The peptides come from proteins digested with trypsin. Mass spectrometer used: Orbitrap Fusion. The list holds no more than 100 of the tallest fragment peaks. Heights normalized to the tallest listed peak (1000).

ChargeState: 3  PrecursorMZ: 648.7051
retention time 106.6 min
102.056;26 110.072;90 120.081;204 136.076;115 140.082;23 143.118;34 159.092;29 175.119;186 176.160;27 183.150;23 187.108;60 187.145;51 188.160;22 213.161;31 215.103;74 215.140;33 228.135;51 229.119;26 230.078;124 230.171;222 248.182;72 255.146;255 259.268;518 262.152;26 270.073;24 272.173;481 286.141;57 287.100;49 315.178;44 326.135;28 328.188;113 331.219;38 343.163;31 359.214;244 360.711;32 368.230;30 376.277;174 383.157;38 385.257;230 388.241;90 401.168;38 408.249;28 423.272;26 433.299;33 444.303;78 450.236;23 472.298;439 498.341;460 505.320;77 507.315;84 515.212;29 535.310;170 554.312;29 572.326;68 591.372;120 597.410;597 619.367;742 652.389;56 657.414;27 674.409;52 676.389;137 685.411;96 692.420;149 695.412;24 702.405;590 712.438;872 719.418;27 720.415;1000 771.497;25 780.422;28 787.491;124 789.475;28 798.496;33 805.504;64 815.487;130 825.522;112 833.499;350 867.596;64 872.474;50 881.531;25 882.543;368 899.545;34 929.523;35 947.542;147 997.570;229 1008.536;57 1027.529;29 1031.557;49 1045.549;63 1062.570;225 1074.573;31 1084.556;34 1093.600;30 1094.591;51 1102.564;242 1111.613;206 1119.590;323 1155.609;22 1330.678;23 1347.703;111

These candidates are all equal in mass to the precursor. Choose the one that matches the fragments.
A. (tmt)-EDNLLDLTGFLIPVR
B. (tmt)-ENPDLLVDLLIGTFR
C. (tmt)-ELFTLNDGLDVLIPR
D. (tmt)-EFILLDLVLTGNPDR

C = (tmt)-ELFTLNDGLDVLIPR. Matched b and y ions by option: 4 for A, 2 for B, 19 for C and 3 for D.

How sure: 99%
Peak assignments:
E immonium 102.056
F immonium 120.081
y1 175.119
int. DV-CO 187.108
int. TL-CO 187.145
int. VL 213.161
int. DV 215.103
int. TL 215.140
int. LN 228.135
int. LD 229.119
int. ND 230.078
cleaved tag 230.171
y2-NH3 255.146
y2 272.173
int. DGL 286.141
int. NDG 287.100
int. LDV 328.188
a1 331.219
int. LND 343.163
b1 359.214
y3-NH3 368.230
y3 385.257
int. DGLD 401.168
a2 444.303
b2 472.298
y4 498.341
a3 591.372
y5 597.410
b3 619.367
a4 692.420
y6-NH3 695.412
b4-H2O 702.405
y6 712.438
b4 720.415
a5 805.504
b5-H2O 815.487
y7 825.522
b5 833.499
y8 882.543
b6 947.542
y9 997.570
b7-NH3 1045.549
b7 1062.570
y10-H2O 1093.600
y10-NH3 1094.591
b8-NH3 1102.564
y10 1111.613
b8 1119.590
b10-NH3 1330.678
b10 1347.703